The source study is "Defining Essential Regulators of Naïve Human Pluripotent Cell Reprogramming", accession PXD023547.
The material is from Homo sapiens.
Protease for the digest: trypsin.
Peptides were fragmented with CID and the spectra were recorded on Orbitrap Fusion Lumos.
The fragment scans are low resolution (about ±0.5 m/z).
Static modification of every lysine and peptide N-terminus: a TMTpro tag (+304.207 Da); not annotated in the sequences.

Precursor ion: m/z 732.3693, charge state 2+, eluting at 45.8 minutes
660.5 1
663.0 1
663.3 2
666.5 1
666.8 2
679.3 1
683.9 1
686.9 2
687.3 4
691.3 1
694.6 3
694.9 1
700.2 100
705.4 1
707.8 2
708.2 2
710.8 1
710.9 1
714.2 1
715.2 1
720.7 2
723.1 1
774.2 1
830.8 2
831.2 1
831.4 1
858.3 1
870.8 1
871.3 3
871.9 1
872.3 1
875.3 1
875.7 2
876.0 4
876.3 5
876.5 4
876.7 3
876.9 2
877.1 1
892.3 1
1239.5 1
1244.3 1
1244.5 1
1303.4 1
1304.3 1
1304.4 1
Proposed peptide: GMGLGFTSSM(ox)R, probability 45%; else GM(ox)GLGFTSSMR, probability 15%
The site of the modification is ambiguous.
Fragment annotation (best match): none made